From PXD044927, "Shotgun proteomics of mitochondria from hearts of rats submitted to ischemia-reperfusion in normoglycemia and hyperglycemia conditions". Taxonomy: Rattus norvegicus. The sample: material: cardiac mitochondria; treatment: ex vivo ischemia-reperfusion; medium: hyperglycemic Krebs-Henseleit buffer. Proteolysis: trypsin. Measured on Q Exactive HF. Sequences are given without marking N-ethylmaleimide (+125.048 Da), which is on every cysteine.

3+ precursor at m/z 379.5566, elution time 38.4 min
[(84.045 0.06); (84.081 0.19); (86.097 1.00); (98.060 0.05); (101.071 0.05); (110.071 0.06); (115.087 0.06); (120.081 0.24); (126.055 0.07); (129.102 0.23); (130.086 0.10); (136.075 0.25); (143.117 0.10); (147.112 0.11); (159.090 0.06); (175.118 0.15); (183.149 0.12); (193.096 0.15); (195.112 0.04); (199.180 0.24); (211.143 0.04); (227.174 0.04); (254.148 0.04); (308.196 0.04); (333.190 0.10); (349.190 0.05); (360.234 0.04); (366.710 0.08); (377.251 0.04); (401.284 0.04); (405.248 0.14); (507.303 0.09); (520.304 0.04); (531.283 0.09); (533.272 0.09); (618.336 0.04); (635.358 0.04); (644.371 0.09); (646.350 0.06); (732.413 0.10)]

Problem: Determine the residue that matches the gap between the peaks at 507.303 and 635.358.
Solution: The gap is 128.055, which matches glutamine (Q), residue mass 128.059.

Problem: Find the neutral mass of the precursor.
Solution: M = (m/z − 1.00728) × 3 = 1135.648 Da.

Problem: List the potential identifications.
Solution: PPPLPQFGRK (confidence 99%)

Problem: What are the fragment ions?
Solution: {"y1": 147.112, "y3": 360.234, "y4": 507.303, "y5": 635.358, "y6": 732.413, "y6++": 366.710, "y9++": 520.304, "b2": 195.112, "b4": 405.248, "y1-H2O": 129.102, "y1-NH3": 130.086, "y5-NH3": 618.336, "a4": 377.251, "internal-PL-CO": 183.149, "internal-PL": 211.143, "internal-PPL": 308.196, "immonium Q-NH3": 84.045, "immonium K-NH3": 84.081, "immonium L/I": 86.097, "immonium Q": 101.071, "immonium F": 120.081}

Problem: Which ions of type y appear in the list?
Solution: y1, y3, y4, y5, y6 and y9.

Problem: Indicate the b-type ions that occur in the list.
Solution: b2 and b4.